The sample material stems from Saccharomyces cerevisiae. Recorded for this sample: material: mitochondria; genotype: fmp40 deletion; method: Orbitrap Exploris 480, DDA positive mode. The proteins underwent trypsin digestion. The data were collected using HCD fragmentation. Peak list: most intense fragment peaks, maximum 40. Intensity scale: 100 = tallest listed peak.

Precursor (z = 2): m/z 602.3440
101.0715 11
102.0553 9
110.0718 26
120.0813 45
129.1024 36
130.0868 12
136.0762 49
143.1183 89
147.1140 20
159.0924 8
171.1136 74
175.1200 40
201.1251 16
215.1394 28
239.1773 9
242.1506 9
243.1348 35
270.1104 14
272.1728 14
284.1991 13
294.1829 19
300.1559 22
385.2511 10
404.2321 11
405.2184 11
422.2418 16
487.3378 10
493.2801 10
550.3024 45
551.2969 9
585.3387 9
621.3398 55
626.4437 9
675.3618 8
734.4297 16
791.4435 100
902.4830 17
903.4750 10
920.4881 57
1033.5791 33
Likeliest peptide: AVIEGLAGAQFK
ID confidence: almost certain
Alternative assignments: nothing close
Mods: none
Formula: C55H90N14O16
Matched intensity: 77%
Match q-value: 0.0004
Measured neutral mass: 1202.673 Da
Peptide ends: one end was not made by the enzyme
Peak annotations:
147.1140: y1
294.1829: y2
422.2418: y3
493.2801: y4
550.3024: y5
621.3398: y6
734.4297: y7
791.4435: y8
920.4881: y9
1033.5791: y10
171.1136: b2
284.1991: b3
129.1024: y1-H2O
130.0868: y1-NH3
404.2321: y3-H2O
405.2184: y3-NH3
902.4830: y9-H2O
143.1183: a2
215.1394: int IE-CO
242.1506: int GLA
243.1348: int IE
300.1559: int IEG
101.0715: immonium Q
102.0553: immonium E
120.0813: immonium F